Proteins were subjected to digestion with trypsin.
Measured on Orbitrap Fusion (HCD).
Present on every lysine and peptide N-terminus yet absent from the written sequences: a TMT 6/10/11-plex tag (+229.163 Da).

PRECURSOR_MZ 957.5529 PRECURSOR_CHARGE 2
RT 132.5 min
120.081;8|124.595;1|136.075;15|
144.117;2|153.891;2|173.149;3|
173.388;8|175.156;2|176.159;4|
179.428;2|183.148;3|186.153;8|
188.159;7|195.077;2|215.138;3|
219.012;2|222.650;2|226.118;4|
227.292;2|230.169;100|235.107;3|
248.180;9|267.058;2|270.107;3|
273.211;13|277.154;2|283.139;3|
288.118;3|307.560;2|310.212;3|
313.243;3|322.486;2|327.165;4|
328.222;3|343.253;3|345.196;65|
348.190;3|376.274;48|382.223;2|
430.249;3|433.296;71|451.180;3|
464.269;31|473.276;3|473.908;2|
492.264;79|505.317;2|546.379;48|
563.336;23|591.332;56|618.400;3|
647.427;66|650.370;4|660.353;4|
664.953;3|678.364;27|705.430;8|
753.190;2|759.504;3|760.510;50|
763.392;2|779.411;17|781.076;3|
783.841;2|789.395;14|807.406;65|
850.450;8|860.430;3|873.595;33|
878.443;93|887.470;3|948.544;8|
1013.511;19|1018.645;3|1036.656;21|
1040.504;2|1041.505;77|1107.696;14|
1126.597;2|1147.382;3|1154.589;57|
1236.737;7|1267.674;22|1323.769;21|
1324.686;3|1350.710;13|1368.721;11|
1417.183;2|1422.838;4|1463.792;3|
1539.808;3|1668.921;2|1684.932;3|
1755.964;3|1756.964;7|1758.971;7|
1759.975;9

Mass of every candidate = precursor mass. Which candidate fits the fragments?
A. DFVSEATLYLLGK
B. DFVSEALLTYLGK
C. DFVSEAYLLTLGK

The peptide is DFVSEAYLLTLGK (C). Matches among the b and y ions: 15 for A, 15 for B and 21 for C.

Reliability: very strong, 99%
Marked peaks: imm. F at 120.081; imm. Y at 136.075; int LT at 215.138; tag ion at 230.169; int AY at 235.107; int SEA-H2O at 270.107; int YL at 277.154; int SEA at 288.118; int LLT-H2O at 310.212; int LLT at 328.222; b1 at 345.196; int AYL at 348.190; y1 at 376.274; y2 at 433.296; int SEAY at 451.180; a2 at 464.269; b2 at 492.264; y3 at 546.379; a3 at 563.336; b3 at 591.332; y4 at 647.427; a4 at 650.370; b4-H2O at 660.353; b4 at 678.364; y5 at 760.510; a5 at 779.411; b5-H2O at 789.395; b5 at 807.406; a6 at 850.450; b6-H2O at 860.430; y6 at 873.595; b6 at 878.443; precursor-H2O²⁺ at 948.544; a7 at 1013.511; y7-H2O at 1018.645; y7 at 1036.656; b7 at 1041.505; y8 at 1107.696; a8 at 1126.597; b8 at 1154.589; y9 at 1236.737; b9 at 1267.674; y10 at 1323.769; b10-H2O at 1350.710; b10 at 1368.721; y11 at 1422.838; b11-H2O at 1463.792